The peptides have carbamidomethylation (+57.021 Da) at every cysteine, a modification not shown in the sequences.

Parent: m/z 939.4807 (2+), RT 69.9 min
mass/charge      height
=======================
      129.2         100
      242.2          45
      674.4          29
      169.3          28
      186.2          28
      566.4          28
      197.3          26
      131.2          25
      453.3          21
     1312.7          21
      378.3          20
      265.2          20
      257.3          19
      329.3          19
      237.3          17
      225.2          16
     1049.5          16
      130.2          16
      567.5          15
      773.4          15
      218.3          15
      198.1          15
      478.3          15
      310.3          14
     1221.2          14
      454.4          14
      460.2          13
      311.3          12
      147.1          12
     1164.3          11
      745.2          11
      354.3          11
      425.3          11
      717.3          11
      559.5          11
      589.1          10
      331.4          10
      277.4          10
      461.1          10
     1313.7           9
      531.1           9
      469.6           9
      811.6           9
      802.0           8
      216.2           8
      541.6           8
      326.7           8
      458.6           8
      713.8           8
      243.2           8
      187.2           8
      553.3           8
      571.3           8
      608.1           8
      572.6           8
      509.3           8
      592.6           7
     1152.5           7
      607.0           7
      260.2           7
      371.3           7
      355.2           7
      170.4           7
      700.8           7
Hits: {"AGKPVICATQ(+0.98)MLESMIK": "95%"}
Mods: deamidation on Q10; Error: +0.4 ppm; Bonds covered: 9 of 16; Source protein: Pyruvate kinase PKM (Pkm, P52480); Stretches of unproven order: A1-K3, T9-E13, S14-M15
Assignments: 129.2 b2 or y1-H2O; 147.1 y1; 242.2 y2-H2O; 257.3 b3; 260.2 y2; 354.3 b4; 425.3 a5; 453.3 b5; 478.3 y4; 541.6 y9++; 566.4 b6; 811.6 y14++; 1152.5 y10; 1312.7 y11; 1313.7 y11 isotope

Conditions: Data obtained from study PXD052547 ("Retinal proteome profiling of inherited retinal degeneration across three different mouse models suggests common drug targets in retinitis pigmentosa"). Organism(s): Mus musculus. Sample conditions: material: retina; genotype: RhoP23H/WT heterozygous; health: retinitis pigmentosa model (autosomal dominant). Protease used: trypsin. Spectra from Orbitrap Fusion Lumos, fragmentation method HCD. The fragment scans are low resolution (about ±0.5 m/z).